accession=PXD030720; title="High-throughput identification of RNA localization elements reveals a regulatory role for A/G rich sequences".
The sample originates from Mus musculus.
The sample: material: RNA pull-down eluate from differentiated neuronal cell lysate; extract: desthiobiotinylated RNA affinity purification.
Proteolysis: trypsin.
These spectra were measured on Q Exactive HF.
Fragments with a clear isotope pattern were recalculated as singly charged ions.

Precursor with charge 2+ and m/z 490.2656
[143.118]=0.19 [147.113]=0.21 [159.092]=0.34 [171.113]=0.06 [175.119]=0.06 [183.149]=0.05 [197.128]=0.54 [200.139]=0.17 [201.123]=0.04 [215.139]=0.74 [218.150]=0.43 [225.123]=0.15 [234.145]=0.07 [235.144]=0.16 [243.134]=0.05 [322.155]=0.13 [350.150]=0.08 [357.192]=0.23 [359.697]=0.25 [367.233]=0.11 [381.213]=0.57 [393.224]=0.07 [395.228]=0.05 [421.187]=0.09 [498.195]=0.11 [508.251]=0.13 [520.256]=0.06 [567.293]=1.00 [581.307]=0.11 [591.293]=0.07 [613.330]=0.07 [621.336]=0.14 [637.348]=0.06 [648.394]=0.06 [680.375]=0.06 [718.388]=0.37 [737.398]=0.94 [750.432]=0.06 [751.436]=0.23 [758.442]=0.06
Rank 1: EIGLWYAK
Estimated probability: 0.99
PTMs: none
Calculated mass: 978.5175 Da
Explained intensity: 68%
Species: Mus musculus
Order not shown by the fragments: E1-I2
Peaks accounted for:
mz,ion
567.293,y4
737.398,y6
215.139,a2
381.213,y3
218.150,y2
159.092,W immonium
357.192,internal GLW
147.113,y1
143.118,internal IG-CO
200.139,y2-H2O
225.123,b2-H2O
322.155,internal WY-CO
581.307,b5-H2O
421.187,internal WYA
350.150,internal WY
520.256,internal GLWY
680.375,y5
171.113,internal IG
243.134,b2
395.228,b4-H2O
201.123,y2-NH3